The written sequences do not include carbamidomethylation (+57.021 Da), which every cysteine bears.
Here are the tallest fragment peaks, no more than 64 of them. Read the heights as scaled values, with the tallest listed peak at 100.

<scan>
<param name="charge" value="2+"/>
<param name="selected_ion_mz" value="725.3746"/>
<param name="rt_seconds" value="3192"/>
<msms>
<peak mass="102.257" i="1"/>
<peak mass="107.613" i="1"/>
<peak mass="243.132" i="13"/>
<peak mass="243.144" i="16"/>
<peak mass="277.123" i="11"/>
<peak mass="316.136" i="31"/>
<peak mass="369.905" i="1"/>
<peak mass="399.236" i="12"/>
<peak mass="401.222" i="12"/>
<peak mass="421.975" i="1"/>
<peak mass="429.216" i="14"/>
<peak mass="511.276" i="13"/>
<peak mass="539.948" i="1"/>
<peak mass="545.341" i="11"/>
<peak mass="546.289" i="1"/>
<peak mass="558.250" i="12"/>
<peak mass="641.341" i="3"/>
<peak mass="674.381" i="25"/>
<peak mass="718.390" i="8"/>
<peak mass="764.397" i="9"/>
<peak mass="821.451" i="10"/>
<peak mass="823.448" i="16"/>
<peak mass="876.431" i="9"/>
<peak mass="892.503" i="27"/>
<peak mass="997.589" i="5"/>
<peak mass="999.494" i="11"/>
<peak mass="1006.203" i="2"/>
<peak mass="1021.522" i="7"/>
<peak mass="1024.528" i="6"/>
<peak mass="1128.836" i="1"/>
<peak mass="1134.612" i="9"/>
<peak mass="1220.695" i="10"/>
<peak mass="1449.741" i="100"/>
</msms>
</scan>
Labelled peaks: {"399.236": "internal ERI", "429.216": "b4", "511.276": "y8 2+", "545.341": "y4", "558.250": "b5", "641.341": "y10 2+", "674.381": "y5", "821.451": "y6", "892.503": "y7", "1021.522": "y8", "1134.612": "y9", "1449.741": "parent"}
Candidates, best first:
#1 [Gln->pyro-Glu]-QGFLEAFERIEK: confident
PTMs: cyclisation to pyroglutamate on the N-terminus; Monoisotopic mass: 1448.7300 Da; Bonds covered: 7 of 11; From protein: Proline dehydrogenase (CHLRE_01g036850v5, A0A2K3E796); Protein's organism: Chlamydomonas reinhardtii; Order not fixed by the main ion series: Q1-G2, R9-K12

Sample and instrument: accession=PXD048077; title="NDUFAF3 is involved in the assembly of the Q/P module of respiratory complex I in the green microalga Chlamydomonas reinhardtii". The sample is from Chlamydomonas reinhardtii. The sample: material: purified mitochondria; extract: immunoprecipitation eluate. The sample was digested using trypsin. The experiment used Q Exactive as its mass spectrometer.